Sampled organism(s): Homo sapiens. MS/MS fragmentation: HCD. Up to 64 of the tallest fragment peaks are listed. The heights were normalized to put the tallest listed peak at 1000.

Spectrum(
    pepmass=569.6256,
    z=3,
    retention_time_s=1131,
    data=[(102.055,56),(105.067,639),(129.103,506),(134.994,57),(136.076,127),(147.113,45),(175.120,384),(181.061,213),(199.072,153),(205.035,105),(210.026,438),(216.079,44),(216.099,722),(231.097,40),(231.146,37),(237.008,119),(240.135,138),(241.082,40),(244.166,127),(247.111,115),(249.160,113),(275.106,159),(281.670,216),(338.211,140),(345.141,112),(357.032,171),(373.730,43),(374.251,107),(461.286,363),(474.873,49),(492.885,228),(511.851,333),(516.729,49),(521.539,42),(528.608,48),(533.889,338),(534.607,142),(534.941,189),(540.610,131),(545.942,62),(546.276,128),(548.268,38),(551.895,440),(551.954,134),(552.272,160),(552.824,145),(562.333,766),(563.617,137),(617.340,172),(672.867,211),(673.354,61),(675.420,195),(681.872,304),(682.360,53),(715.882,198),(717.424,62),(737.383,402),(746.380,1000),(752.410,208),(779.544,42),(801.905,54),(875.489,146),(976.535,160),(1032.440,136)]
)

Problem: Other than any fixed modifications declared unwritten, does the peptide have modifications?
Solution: None.

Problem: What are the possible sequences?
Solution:
* SQEEEKTEALTSAKR: near certain, 99%

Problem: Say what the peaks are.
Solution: 102.06 -> imm(E); 175.12 -> y1; 199.07 -> b2-NH3; 216.10 -> b2; 231.10 -> internal-TE; 231.15 -> y4²⁺; 281.67 -> y5²⁺; 338.21 -> y6²⁺; 345.14 -> b3; 373.73 -> y7²⁺; 374.25 -> y3; 461.29 -> y4; 516.73 -> b9²⁺; 540.61 -> y14³⁺; 552.82 -> y10²⁺; 562.33 -> y5; 563.62 -> p-H2O³⁺; 617.34 -> y11²⁺; 672.87 -> y12-H2O²⁺; 673.35 -> y12-NH3²⁺; 675.42 -> y6; 681.87 -> y12²⁺; 737.38 -> y13-H2O²⁺; 746.38 -> y13²⁺; 801.91 -> y14-NH3²⁺; 875.49 -> y8; 976.54 -> y9; 1032.44 -> b9